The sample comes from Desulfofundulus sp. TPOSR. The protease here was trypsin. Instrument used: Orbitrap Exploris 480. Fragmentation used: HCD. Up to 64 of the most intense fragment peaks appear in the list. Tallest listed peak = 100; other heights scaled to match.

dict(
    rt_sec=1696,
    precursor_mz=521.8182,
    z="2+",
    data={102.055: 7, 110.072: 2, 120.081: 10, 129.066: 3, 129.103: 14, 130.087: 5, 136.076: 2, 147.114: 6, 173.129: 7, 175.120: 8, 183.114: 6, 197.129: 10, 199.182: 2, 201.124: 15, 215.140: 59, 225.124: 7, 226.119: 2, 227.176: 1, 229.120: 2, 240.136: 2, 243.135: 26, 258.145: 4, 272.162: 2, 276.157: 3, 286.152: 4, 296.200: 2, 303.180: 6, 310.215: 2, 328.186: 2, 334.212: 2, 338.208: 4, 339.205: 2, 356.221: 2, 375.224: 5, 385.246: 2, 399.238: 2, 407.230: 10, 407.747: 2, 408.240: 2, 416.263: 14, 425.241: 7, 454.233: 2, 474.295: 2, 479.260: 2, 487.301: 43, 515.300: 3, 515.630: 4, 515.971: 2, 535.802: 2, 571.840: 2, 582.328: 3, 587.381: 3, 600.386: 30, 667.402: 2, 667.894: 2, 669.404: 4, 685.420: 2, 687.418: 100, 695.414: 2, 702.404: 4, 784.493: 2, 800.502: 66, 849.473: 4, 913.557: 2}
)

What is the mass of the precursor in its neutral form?
By the relation M = (m/z − 1.00728) × 2, M is 1041.622 Da.

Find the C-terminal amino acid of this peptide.
R = arginine.

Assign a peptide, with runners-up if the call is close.
#1 EIISLAIQR - secure, 99%

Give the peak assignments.
102.055 a1, 173.129 int(IS-CO), 175.120 y1, 183.114 int(IS-H2O), 199.182 int(II-CO), 201.124 int(IS), 215.140 a2, 225.124 b2-H2O, 227.176 int(II), 243.135 b2, 272.162 int(SLA), 286.152 y2-NH3, 303.180 y2, 338.208 b3-H2O, 356.221 b3, 385.246 int(ISLA), 399.238 y3-NH3, 416.263 y3, 425.241 b4-H2O, 487.301 y4, 600.386 y5, 669.404 y6-H2O, 687.418 y6, 800.502 y7
Probably co-isolated: EVKDKIFDLVVEK [z=3] - 147.114 y1, 229.120 b2, 276.157 y2, 375.224 y3, 474.295 y4, 587.381 y5, 702.404 y6, 849.473 y7